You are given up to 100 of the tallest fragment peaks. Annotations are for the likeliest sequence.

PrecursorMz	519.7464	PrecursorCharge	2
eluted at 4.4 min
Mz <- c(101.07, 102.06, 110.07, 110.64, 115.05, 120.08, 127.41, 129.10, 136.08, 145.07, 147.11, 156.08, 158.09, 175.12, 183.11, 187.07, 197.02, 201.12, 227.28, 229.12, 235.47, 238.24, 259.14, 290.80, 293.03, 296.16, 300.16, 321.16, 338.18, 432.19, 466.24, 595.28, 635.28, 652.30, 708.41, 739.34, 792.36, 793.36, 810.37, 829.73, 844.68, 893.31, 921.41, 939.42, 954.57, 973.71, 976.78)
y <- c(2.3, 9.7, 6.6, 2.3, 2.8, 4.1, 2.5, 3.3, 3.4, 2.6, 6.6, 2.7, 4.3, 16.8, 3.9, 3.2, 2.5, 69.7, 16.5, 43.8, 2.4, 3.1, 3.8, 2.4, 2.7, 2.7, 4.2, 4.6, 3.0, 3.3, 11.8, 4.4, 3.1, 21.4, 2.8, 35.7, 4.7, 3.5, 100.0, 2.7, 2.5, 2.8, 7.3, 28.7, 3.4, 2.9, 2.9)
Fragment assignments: 101.07 (imm. Q) | 102.06 (imm. E) | 136.08 (imm. Y) | 158.09 (y1-NH3) | 175.12 (y1) | 187.07 (int(GE)) | 201.12 (a2) | 229.12 (b2) | 300.16 (b3) | 321.16 (y2-NH3) | 338.18 (y2) | 466.24 (y3) | 595.28 (y4) | 635.28 (y5-NH3) | 652.30 (y5) | 739.34 (y6) | 792.36 (y7-H2O) | 810.37 (y7) | 921.41 (y8-H2O) | 939.42 (y8)
Leading candidate: VEASGEQYR
Estimated confidence: 99%
Monoisotopic mass: 1037.4778 Da | Explained intensity: 79% | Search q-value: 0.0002 | Observed mass: 1037.478 Da | Specificity: one end was not made by the enzyme

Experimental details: Digestion was done with trypsin. The spectra were recorded with HCD fragmentation.